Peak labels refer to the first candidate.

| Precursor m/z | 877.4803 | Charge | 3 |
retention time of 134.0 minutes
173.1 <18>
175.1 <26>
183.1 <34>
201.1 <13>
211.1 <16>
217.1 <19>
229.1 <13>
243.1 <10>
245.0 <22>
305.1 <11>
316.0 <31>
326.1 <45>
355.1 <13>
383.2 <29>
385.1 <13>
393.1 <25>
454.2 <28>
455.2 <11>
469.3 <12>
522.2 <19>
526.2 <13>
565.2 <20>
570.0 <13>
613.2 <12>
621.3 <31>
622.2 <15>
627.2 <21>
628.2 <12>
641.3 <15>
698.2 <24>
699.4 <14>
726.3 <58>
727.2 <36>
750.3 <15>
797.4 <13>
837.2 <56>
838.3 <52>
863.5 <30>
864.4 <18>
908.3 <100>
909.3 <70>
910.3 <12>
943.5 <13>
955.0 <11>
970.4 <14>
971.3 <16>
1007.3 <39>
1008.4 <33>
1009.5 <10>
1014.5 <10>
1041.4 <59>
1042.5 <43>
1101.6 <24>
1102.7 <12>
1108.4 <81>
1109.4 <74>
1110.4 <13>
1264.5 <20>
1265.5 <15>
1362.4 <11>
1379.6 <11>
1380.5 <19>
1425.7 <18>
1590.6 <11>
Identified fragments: y1 +R 175.1, y3 +AF 393.1, y4 +E 522.2, y5 +V 621.3, y6 +E 750.3, y7 +S 837.2, y8 +A 908.3, y9 +V 1007.3, y10 +T 1108.4, y12 +GV 1264.5, y13 +D 1379.6, b3 +KE(me)I 385.1, b5 +IE 627.2, b6 +V 726.3, b8 +PF 970.4, b9 +A 1041.4, y5 isotope 622.2, y8 isotope 909.3, b9 isotope 1042.5, y12 isotope 1265.5
Rank 1: KE(me)IIEVPFAPLDGVTVASEVEAFR (65%); else KEIIE(me)VPFAPLDGVTVASEVEAFR (15%); else K(me)EIIEVPFAPLDGVTVASEVEAFR (5%)
From protein: Putative major head protein (ORF122, F1D1E5)
Protein positions: 76-99
Observed mass: 2629.419 Da

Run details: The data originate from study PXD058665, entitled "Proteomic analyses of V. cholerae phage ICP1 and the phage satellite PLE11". Species listed for the study: Vibrio cholerae O1 biovar El Tor str. N16961 and Vibrio phage ICP1_2006_E. Sample conditions: strain: ICP1_2006_Dha_E deltaCRISPR deltacas2-3; material: purified ICP1 virions; genotype: PLE-negative host; treatment: infection with ICP1_2006_Dha_E deltaCRISPR deltacas2-3 at MOI 2.5. The peptides result from digestion with trypsin. Peptides were fragmented with HCD and the spectra were recorded on Orbitrap Fusion Lumos. Fragment tolerance: 0.5 m/z.